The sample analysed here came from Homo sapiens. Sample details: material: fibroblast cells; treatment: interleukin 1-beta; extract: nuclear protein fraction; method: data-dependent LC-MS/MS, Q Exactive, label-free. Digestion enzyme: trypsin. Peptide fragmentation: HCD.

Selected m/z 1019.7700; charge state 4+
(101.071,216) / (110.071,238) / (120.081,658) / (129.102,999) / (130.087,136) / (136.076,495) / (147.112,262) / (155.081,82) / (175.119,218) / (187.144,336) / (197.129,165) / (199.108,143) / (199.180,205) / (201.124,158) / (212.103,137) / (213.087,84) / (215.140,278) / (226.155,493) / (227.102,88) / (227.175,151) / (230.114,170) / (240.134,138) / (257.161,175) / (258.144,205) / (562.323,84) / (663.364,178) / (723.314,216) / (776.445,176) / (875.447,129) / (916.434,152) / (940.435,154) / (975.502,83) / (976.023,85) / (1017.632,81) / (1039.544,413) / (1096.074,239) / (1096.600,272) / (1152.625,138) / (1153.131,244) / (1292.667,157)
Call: LTPKPETSFEENDGNIILGATVDTQLC(cam)DKLLTSSLQK
Assignment confidence: highly likely
Lower-ranked matches: none in contention
Modified residues: carbamidomethylation on C27 | Elemental formula: C176H291N45O63S | Theoretical neutral mass: 4075.0671 Da | Error: -4.0 ppm | Share of listed intensity explained: 76% | Protein match: Liprin-beta-1 (PPFIBP1, Q86W92) | Species: Homo sapiens | Measured neutral mass: 4075.051 Da
Peak identities: 129.10 (y1-H2O); 120.08 (immonium F); 226.16 (internal-PK); 1039.54 (y19^2); 187.14 (a2); 215.14 (b2); 147.11 (y1); 1153.13 (y21^2+i); 1096.07 (y20^2); 101.07 (immonium Q); 199.18 (internal-II-CO); 258.14 (y2-NH3); 663.36 (y6); 776.45 (y7); 257.16 (y2-H2O); 230.11 (internal-TQ); 197.13 (b2-H2O); 201.12 (internal-TV); 1292.67 (y11); 227.18 (internal-II); 199.11 (internal-TP); 1152.63 (y21^2); 212.10 (internal-TQ-H2O); 130.09 (y1-NH3); 875.45 (y15^2); 227.10 (internal-PE); 562.32 (y5); 975.50 (y17^2); 1017.63 (y9)